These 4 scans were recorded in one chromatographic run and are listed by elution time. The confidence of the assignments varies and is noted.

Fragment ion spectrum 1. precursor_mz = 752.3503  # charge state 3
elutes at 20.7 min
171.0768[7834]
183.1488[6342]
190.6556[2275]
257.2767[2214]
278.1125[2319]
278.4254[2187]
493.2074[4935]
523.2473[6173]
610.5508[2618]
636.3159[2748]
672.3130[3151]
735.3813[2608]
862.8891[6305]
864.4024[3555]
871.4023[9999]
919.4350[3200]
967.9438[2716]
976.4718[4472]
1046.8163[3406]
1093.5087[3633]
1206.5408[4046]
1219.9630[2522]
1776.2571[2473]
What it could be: {"STDPIGINNHNNNNNLSSSSR": "probable, 90%"}
Formula: C88H143N33O37 | Precursor error: -1.4 ppm | Bond coverage: 6 of 20 | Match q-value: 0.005 | Order taken from the database: S1-D3, P4-I5, G6-N9, N14-L16, S17-R21
Ion assignments:
  171.0768 b2-H2O
  523.2473 y5
  672.3130 y12 2+
  862.8891 y16-NH3 2+
  864.4024 y8
  871.4023 y16 2+
  919.4350 y17-NH3 2+
  967.9438 y18-NH3 2+
  976.4718 y18 2+
  1206.5408 y11

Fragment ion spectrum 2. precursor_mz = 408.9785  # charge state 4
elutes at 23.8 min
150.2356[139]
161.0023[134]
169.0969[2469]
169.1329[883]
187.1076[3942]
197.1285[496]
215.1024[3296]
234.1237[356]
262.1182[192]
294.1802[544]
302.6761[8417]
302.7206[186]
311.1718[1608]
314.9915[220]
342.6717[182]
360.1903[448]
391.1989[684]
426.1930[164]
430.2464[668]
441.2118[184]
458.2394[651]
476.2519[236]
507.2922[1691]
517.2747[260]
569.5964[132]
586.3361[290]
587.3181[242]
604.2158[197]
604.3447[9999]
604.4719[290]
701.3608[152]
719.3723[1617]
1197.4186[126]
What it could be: unassigned

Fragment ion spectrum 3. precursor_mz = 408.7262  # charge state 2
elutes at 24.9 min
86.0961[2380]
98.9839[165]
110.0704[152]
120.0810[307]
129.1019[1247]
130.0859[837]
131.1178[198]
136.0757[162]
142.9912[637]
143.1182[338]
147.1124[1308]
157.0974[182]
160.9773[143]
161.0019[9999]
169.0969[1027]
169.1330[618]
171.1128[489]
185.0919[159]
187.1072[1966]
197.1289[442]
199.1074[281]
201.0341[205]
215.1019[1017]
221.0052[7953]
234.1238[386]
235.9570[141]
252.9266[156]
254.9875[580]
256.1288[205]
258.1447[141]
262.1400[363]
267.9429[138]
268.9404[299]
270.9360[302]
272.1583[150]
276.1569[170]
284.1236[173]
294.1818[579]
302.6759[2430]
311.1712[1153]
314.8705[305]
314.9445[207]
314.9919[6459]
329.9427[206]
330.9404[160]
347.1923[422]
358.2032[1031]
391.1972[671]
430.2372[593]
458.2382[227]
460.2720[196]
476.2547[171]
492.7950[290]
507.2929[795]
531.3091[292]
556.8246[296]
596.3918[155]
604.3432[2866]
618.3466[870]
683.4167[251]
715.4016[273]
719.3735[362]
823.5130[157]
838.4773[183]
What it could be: {"TPSAIAEK": "confident, 98%"}
Formula: C35H61N9O13 | Precursor error: -1.3 ppm | Bond coverage: 7 of 7 | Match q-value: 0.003 | Termini: one end was not made by the enzyme | Order taken from the database: none
Ion assignments:
  86.0961 imm L/I
  129.1019 y1-H2O
  130.0859 y1-NH3
  147.1124 y1
  171.1128 a2
  199.1074 b2
  258.1447 a3
  276.1569 y2
  347.1923 y3
  358.2032 y7 2+
  460.2720 y4
  531.3091 y5
  618.3466 y6
  715.4016 y7

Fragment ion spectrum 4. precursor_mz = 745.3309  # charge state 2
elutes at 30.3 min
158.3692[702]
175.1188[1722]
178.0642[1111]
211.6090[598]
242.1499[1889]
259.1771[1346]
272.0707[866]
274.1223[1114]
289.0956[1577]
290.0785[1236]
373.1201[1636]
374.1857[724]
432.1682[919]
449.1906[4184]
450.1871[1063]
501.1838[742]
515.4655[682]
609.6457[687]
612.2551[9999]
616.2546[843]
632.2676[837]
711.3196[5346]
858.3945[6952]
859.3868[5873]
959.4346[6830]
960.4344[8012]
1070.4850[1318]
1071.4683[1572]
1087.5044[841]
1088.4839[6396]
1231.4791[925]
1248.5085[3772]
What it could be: {"AGLC(cam)Q(deam)TFVYGGC(cam)R": "probable, 95%"}
Formula: C63H96N18O20S2 | Precursor error: -1.2 ppm | Bond coverage: 8 of 12 | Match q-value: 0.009 | Order taken from the database: A1-L3, G10-C12
Ion assignments:
  175.1188 y1
  242.1499 b3
  274.1223 int. LC(cam)
  290.0785 int. C(cam)Q(deam)
  432.1682 y4-NH3
  449.1906 y4
  612.2551 y5
  616.2546 y10-NH3 2+
  632.2676 b6
  711.3196 y6
  858.3945 y7
  959.4346 y8
  960.4344 y8 isotope
  1070.4850 y9-H2O
  1071.4683 y9-NH3
  1088.4839 y9
  1231.4791 y10-NH3
  1248.5085 y10

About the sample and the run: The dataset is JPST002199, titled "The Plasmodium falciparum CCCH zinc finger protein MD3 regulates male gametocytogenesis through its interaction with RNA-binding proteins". Conditions of this sample: organism: Plasmodium falciparum. Protease for the digest: trypsin. Fragmentation type: HCD.